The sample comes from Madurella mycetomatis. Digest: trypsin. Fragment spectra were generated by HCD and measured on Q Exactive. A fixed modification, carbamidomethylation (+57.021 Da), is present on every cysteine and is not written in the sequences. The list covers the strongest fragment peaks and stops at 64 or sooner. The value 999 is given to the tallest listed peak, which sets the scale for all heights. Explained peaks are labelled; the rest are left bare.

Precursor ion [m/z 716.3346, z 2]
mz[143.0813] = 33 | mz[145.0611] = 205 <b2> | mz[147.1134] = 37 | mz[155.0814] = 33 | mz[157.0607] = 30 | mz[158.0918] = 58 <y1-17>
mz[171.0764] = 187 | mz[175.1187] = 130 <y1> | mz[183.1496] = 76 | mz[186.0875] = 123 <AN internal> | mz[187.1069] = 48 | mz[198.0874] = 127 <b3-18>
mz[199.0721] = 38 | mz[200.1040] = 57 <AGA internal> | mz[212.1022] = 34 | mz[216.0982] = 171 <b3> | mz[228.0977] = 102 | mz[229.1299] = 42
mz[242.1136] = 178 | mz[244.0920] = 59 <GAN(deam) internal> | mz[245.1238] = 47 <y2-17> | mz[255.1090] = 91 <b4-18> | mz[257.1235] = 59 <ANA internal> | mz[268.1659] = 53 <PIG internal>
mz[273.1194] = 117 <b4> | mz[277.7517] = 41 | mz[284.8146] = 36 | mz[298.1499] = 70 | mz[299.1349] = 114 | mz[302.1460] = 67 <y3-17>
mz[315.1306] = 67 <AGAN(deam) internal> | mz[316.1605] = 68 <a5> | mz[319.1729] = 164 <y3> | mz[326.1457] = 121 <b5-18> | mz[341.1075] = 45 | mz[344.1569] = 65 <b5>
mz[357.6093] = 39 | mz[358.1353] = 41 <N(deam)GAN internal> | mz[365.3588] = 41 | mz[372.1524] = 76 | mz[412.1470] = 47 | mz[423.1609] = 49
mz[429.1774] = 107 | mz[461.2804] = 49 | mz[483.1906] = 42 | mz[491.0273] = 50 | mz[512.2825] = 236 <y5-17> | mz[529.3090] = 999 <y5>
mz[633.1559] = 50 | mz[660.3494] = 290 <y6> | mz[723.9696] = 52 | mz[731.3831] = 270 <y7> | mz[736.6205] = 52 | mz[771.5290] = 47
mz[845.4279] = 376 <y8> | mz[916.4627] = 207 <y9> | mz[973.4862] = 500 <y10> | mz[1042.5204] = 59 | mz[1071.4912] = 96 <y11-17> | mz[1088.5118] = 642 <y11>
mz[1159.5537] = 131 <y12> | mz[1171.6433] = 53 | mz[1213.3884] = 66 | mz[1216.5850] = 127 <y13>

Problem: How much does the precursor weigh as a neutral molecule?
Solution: By the relation M = (m/z − 1.00728) × 2, M is 1430.655 Da.

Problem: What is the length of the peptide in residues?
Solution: Length: 16 residues.

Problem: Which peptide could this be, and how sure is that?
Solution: SGAGAN(deam)GANAMPIGSR [0.99]

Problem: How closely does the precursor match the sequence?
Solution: Referenced to the computed m/z of 716.3359, the error is -1.8 ppm.